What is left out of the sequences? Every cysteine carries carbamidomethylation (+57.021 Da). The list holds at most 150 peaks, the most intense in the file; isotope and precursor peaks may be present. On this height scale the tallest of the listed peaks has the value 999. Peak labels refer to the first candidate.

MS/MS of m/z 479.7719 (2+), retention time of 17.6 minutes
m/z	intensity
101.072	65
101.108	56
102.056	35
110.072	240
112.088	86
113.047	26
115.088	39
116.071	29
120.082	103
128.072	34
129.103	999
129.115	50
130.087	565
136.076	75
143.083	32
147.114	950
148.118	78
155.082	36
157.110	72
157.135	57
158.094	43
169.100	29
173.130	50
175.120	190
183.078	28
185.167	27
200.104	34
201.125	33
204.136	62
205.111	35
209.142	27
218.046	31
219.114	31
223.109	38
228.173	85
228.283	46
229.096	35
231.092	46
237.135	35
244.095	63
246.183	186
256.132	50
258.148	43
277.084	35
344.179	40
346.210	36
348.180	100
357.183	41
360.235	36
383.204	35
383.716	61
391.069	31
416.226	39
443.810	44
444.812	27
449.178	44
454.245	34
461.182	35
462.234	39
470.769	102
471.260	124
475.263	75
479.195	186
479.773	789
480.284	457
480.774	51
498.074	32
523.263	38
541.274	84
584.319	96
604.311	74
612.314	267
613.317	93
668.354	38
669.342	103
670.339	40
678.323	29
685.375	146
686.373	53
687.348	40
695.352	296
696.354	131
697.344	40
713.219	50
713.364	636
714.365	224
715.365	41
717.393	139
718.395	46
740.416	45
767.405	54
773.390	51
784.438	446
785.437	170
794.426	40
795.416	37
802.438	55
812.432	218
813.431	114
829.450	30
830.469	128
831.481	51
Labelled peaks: y1 +K at 147.114, y2 +V at 246.183, y8 at 802.438, b3 +RPE at 383.204, b4 +A at 454.245, b5 +S at 541.274, b6 +A at 612.314, b7 +T at 713.364, b7++ at 357.183, b8 +V at 812.432, y1-H2O at 129.103, y1-NH3 at 130.087, y2-H2O at 228.173, y4-NH3++ at 201.125, b2-NH3 at 237.135, b4-NH3++ at 219.114, b5-H2O at 523.263, b7-H2O at 695.352, b7-H2O++ at 348.180, b8-H2O at 794.426, a1 at 129.115, a6 at 584.319, a8 at 784.438, precursor-H2O++ at 470.769, precursor-NH3++ at 471.260, precursor++ at 479.773, imm(K) at 101.108, imm(E) at 102.056, imm(R-NH3) at 112.088, y1 13C at 148.118, b6 13C at 613.317, b7-H2O 13C at 696.354, b7 13C at 714.365, b7 13C2 at 715.365, a8 13C at 785.437, b8 13C at 813.431
Candidate: RPEASATVK
Reliability: 0.99
Also possible: none in contention
PTMs: none | Molecular formula: C40H71N13O14 | Explained intensity: 64% | Cleavages seen: 7 of 8 | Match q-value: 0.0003 | Protein's organism: Bombyx mori | Measured neutral mass: 957.529 Da | Order not shown by the fragments: P2-E3

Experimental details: Sample: Bombyx mori. Recorded for this sample: material: whole animal; time: egg, freshly laid (white); stage: egg. The proteins were cleaved with trypsin. Fragmentation by HCD; spectra measured on Orbitrap Exploris 480.